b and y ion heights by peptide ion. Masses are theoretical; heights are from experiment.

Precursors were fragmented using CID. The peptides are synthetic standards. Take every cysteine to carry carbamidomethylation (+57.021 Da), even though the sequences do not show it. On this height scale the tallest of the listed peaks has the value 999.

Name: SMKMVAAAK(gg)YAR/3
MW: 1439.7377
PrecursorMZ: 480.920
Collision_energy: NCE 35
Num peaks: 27
175.119 180 y1
219.080 40 b2
246.156 260 y2
289.145 20 b5^2+
324.664 30 b6^2+
326.182 330 y4^2+
347.175 40 b3
360.183 80 b7^2+
361.701 829 y5^2+
395.701 50 b8^2+
397.219 360 y6^2+
409.219 999 y3
432.738 230 y7^2+
516.770 250 b9^2+
547.792 70 y9^2+
577.284 220 b5
598.302 120 b10^2+
611.840 350 y10^2+
633.820 190 b11^2+
648.321 330 b6
651.357 490 y4
677.360 40 y11^2+
719.358 410 b7
722.394 230 y5
790.395 270 b8
793.432 100 y6
864.469 20 y7

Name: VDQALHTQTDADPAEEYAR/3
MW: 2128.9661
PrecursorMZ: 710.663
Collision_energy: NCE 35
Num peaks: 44
215.103 10 b2
246.156 10 y2
343.161 20 b3
409.219 110 y3
414.198 20 b4
418.201 869 y7^2+
447.227 40 b8^2+
475.714 90 y8^2+
497.751 40 b9^2+
511.233 20 y9^2+
527.282 30 b5
538.262 140 y4
555.265 130 b10^2+
568.746 30 y10^2+
590.783 210 b11^2+
619.270 50 y11^2+
648.297 989 b12^2+
664.341 40 b6
667.305 210 y5
683.299 20 y12^2+
696.823 40 b13^2+
732.342 60 b14^2+
733.823 30 y13^2+
738.342 150 y6
765.389 10 b7
796.863 90 b15^2+
802.353 60 y14^2+
835.394 999 y7
858.895 50 y15^2+
861.384 60 b16^2+
893.448 100 b8
894.413 110 y16^2+
942.916 40 b17^2+
950.421 280 y8
958.443 90 y17^2+
978.435 30 b18^2+
994.495 40 b9
1015.956 50 y18^2+
1021.458 90 y9
1109.522 30 b10
1136.485 30 y10
1180.559 60 b11
1237.533 20 y11
1295.586 270 b12

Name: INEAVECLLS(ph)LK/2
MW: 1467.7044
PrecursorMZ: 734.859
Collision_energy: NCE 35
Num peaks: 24
228.134 160 b2
260.197 160 y2
357.177 280 b3
407.201 70 y6^2+
427.195 709 y3
428.214 380 b4
521.256 70 y8^2+
527.282 440 b5
540.279 260 y4
556.775 270 y9^2+
621.296 300 y10^2+
653.363 539 y5
656.325 360 b6
678.317 999 y11^2+
813.394 539 y6
816.356 220 b7
929.440 210 b8
942.437 529 y7
1041.505 470 y8
1042.524 699 b9
1112.542 350 y9
1209.522 90 b10
1241.585 230 y10
1322.606 130 b11

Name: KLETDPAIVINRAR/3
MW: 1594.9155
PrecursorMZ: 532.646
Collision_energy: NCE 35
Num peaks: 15
175.119 20 y1
242.186 20 b2
364.730 20 y6^2+
371.229 20 b3
505.317 999 y9^2+
516.300 20 y4
562.830 70 y10^2+
587.304 140 b5
613.354 220 y11^2+
629.384 10 y5
677.875 679 y12^2+
711.409 60 b13^2+
734.418 959 y13^2+
755.393 20 b7
868.477 20 b8

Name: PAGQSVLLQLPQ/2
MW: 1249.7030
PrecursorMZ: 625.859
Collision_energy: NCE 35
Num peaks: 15
244.129 649 y2
354.177 70 b4
357.213 789 y3
441.209 20 b5
485.272 450 y4
540.278 350 b6
598.356 410 y5
653.362 290 b7
711.440 470 y6
766.446 430 b8
810.508 90 y7
894.504 629 b9
897.540 20 y8
1007.588 999 b10
1104.641 10 b11